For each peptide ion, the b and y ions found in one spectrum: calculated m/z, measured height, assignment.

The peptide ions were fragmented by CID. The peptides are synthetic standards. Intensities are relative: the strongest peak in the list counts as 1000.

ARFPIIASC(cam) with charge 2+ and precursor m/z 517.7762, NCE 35
moz: 179.048 | ab: 670 | label: y1; moz: 228.146 | ab: 140 | label: b2; moz: 266.081 | ab: 810 | label: y2; moz: 337.118 | ab: 590 | label: y3; moz: 375.214 | ab: 80 | label: b3
moz: 385.240 | ab: 50 | label: b7²⁺; moz: 428.756 | ab: 210 | label: b8²⁺; moz: 450.202 | ab: 380 | label: y4; moz: 472.267 | ab: 50 | label: b4; moz: 482.258 | ab: 160 | label: y8²⁺
moz: 585.351 | ab: 460 | label: b5; moz: 660.339 | ab: 70 | label: y6; moz: 698.435 | ab: 1000 | label: b6; moz: 769.472 | ab: 950 | label: b7; moz: 807.407 | ab: 200 | label: y7
moz: 856.504 | ab: 610 | label: b8

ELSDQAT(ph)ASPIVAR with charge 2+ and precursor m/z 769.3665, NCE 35
moz: 243.134 | ab: 30 | label: b2; moz: 246.156 | ab: 120 | label: y2; moz: 345.224 | ab: 140 | label: y3; moz: 357.219 | ab: 20 | label: y7²⁺; moz: 445.193 | ab: 40 | label: b4
moz: 458.309 | ab: 30 | label: y4; moz: 547.274 | ab: 40 | label: y10²⁺; moz: 555.361 | ab: 1000 | label: y5; moz: 573.251 | ab: 60 | label: b5; moz: 604.787 | ab: 60 | label: y11²⁺
moz: 642.393 | ab: 780 | label: y6; moz: 644.289 | ab: 100 | label: b6; moz: 648.303 | ab: 140 | label: y12²⁺; moz: 704.845 | ab: 70 | label: y13²⁺; moz: 713.430 | ab: 220 | label: y7
moz: 825.303 | ab: 50 | label: b7; moz: 894.444 | ab: 170 | label: y8; moz: 896.340 | ab: 100 | label: b8; moz: 965.482 | ab: 330 | label: y9; moz: 983.372 | ab: 90 | label: b9
moz: 1093.540 | ab: 20 | label: y10; moz: 1193.509 | ab: 30 | label: b11; moz: 1208.567 | ab: 40 | label: y11; moz: 1292.577 | ab: 50 | label: b12; moz: 1295.599 | ab: 20 | label: y12
moz: 1363.614 | ab: 30 | label: b13

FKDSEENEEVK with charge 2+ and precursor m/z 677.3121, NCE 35
moz: 246.181 | ab: 80 | label: y2; moz: 276.171 | ab: 180 | label: b2; moz: 375.224 | ab: 20 | label: y3; moz: 391.198 | ab: 90 | label: b3; moz: 478.230 | ab: 30 | label: b4
moz: 504.266 | ab: 30 | label: y4; moz: 554.725 | ab: 30 | label: b9²⁺; moz: 604.259 | ab: 300 | label: b10²⁺; moz: 607.272 | ab: 70 | label: b5; moz: 618.309 | ab: 120 | label: y5
moz: 736.315 | ab: 50 | label: b6; moz: 747.352 | ab: 170 | label: y6; moz: 850.358 | ab: 20 | label: b7; moz: 876.395 | ab: 110 | label: y7; moz: 963.427 | ab: 330 | label: y8
moz: 979.400 | ab: 70 | label: b8; moz: 1078.453 | ab: 1000 | label: y9; moz: 1108.443 | ab: 240 | label: b9; moz: 1206.548 | ab: 30 | label: y10; moz: 1207.511 | ab: 170 | label: b10

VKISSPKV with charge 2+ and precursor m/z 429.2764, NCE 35
moz: 228.171 | ab: 300 | label: b2; moz: 246.181 | ab: 30 | label: y2; moz: 341.255 | ab: 120 | label: b3; moz: 343.234 | ab: 80 | label: y3; moz: 370.737 | ab: 60 | label: b7²⁺
moz: 379.742 | ab: 390 | label: y7²⁺; moz: 515.319 | ab: 40 | label: b5; moz: 517.298 | ab: 240 | label: y5; moz: 612.372 | ab: 40 | label: b6; moz: 630.382 | ab: 1000 | label: y6
moz: 740.466 | ab: 70 | label: b7; moz: 758.477 | ab: 30 | label: y7

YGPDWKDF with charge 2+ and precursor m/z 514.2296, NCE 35
moz: 166.086 | ab: 100 | label: y1; moz: 221.092 | ab: 80 | label: b2; moz: 281.113 | ab: 40 | label: y2; moz: 404.187 | ab: 1000 | label: y6²⁺; moz: 409.208 | ab: 90 | label: y3
moz: 431.690 | ab: 210 | label: b7²⁺; moz: 432.698 | ab: 100 | label: y7²⁺; moz: 433.172 | ab: 110 | label: b4; moz: 595.287 | ab: 140 | label: y4; moz: 619.251 | ab: 40 | label: b5
moz: 710.314 | ab: 30 | label: y5; moz: 747.346 | ab: 40 | label: b6; moz: 807.367 | ab: 180 | label: y6; moz: 862.373 | ab: 130 | label: b7; moz: 864.389 | ab: 90 | label: y7

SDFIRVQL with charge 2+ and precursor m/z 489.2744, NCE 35
moz: 203.066 | ab: 240 | label: b2; moz: 260.160 | ab: 100 | label: y2; moz: 350.135 | ab: 320 | label: b3; moz: 359.229 | ab: 160 | label: y3; moz: 359.698 | ab: 40 | label: b6²⁺
moz: 388.245 | ab: 670 | label: y6²⁺; moz: 423.727 | ab: 1000 | label: b7²⁺; moz: 445.758 | ab: 30 | label: y7²⁺; moz: 463.219 | ab: 240 | label: b4; moz: 515.330 | ab: 560 | label: y4
moz: 619.320 | ab: 230 | label: b5; moz: 628.414 | ab: 430 | label: y5; moz: 718.388 | ab: 260 | label: b6; moz: 775.482 | ab: 490 | label: y6; moz: 846.447 | ab: 430 | label: b7

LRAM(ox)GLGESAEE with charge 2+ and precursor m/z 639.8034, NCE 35
moz: 270.192 | ab: 40 | label: b2; moz: 277.103 | ab: 80 | label: y2; moz: 341.230 | ab: 10 | label: b3; moz: 348.140 | ab: 40 | label: y3; moz: 435.172 | ab: 90 | label: y4
moz: 466.237 | ab: 30 | label: b9²⁺; moz: 488.265 | ab: 100 | label: b4; moz: 501.755 | ab: 100 | label: b10²⁺; moz: 545.286 | ab: 30 | label: b5; moz: 564.215 | ab: 40 | label: y5
moz: 566.277 | ab: 1000 | label: b11²⁺; moz: 583.261 | ab: 70 | label: y11²⁺; moz: 621.236 | ab: 270 | label: y6; moz: 658.370 | ab: 220 | label: b6; moz: 715.392 | ab: 60 | label: b7
moz: 734.320 | ab: 10 | label: y7; moz: 791.342 | ab: 70 | label: y8; moz: 844.435 | ab: 300 | label: b8; moz: 931.467 | ab: 140 | label: b9; moz: 938.377 | ab: 20 | label: y9
moz: 1002.504 | ab: 420 | label: b10; moz: 1009.414 | ab: 80 | label: y10; moz: 1131.546 | ab: 110 | label: b11

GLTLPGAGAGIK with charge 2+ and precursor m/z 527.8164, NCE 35
moz: 171.113 | ab: 20 | label: b2; moz: 272.160 | ab: 110 | label: b3; moz: 335.698 | ab: 70 | label: y8²⁺; moz: 385.245 | ab: 210 | label: b4; moz: 392.240 | ab: 40 | label: y9²⁺
moz: 442.764 | ab: 100 | label: y10²⁺; moz: 445.277 | ab: 20 | label: y5; moz: 482.297 | ab: 20 | label: b5; moz: 573.336 | ab: 20 | label: y7; moz: 610.356 | ab: 20 | label: b7
moz: 670.388 | ab: 1000 | label: y8; moz: 783.472 | ab: 80 | label: y9; moz: 884.520 | ab: 100 | label: y10; moz: 908.520 | ab: 30 | label: b11

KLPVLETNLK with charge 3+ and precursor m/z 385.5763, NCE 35
moz: 147.113 | ab: 40 | label: y1; moz: 219.657 | ab: 30 | label: b4²⁺; moz: 238.147 | ab: 30 | label: y4²⁺; moz: 242.186 | ab: 30 | label: b2; moz: 260.197 | ab: 40 | label: y2
moz: 276.199 | ab: 380 | label: b5²⁺; moz: 302.669 | ab: 160 | label: y5²⁺; moz: 339.239 | ab: 50 | label: b3; moz: 340.721 | ab: 450 | label: b6²⁺; moz: 359.211 | ab: 300 | label: y6²⁺
moz: 374.240 | ab: 510 | label: y3; moz: 391.245 | ab: 10 | label: b7²⁺; moz: 408.745 | ab: 10 | label: y7²⁺; moz: 438.307 | ab: 1000 | label: b4; moz: 448.266 | ab: 90 | label: b8²⁺
moz: 457.271 | ab: 40 | label: y8²⁺; moz: 475.287 | ab: 360 | label: y4; moz: 504.808 | ab: 20 | label: b9²⁺; moz: 513.813 | ab: 20 | label: y9²⁺; moz: 551.392 | ab: 190 | label: b5
moz: 604.330 | ab: 720 | label: y5; moz: 680.434 | ab: 20 | label: b6; moz: 717.414 | ab: 50 | label: y6

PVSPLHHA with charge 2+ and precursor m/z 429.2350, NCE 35
moz: 197.128 | ab: 340 | label: b2; moz: 227.114 | ab: 90 | label: y2; moz: 284.160 | ab: 210 | label: b3; moz: 287.658 | ab: 10 | label: y5²⁺; moz: 331.174 | ab: 50 | label: y6²⁺
moz: 364.173 | ab: 50 | label: y3; moz: 381.213 | ab: 20 | label: b4; moz: 384.711 | ab: 470 | label: b7²⁺; moz: 494.297 | ab: 10 | label: b5; moz: 574.310 | ab: 280 | label: y5
moz: 631.356 | ab: 120 | label: b6; moz: 661.342 | ab: 1000 | label: y6; moz: 760.410 | ab: 50 | label: y7

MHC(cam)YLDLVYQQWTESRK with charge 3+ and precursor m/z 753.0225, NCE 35
moz: 269.107 | ab: 120 | label: b2; moz: 390.246 | ab: 30 | label: y3; moz: 429.137 | ab: 50 | label: b3; moz: 467.741 | ab: 20 | label: y7²⁺; moz: 519.289 | ab: 20 | label: y4
moz: 592.201 | ab: 10 | label: b4; moz: 613.302 | ab: 70 | label: y9²⁺; moz: 620.336 | ab: 50 | label: y5; moz: 662.836 | ab: 20 | label: y10²⁺; moz: 705.285 | ab: 30 | label: b5
moz: 719.378 | ab: 80 | label: y11²⁺; moz: 726.326 | ab: 30 | label: b11²⁺; moz: 776.891 | ab: 50 | label: y12²⁺; moz: 806.416 | ab: 60 | label: y6; moz: 820.312 | ab: 40 | label: b6
moz: 833.433 | ab: 70 | label: y13²⁺; moz: 914.965 | ab: 210 | label: y14²⁺; moz: 933.396 | ab: 40 | label: b7; moz: 934.474 | ab: 60 | label: y7; moz: 994.980 | ab: 1000 | label: y15²⁺
moz: 1032.464 | ab: 70 | label: b8; moz: 1055.977 | ab: 20 | label: b16²⁺; moz: 1062.533 | ab: 30 | label: y8; moz: 1063.510 | ab: 100 | label: y16²⁺; moz: 1195.527 | ab: 10 | label: b9
moz: 1225.596 | ab: 40 | label: y9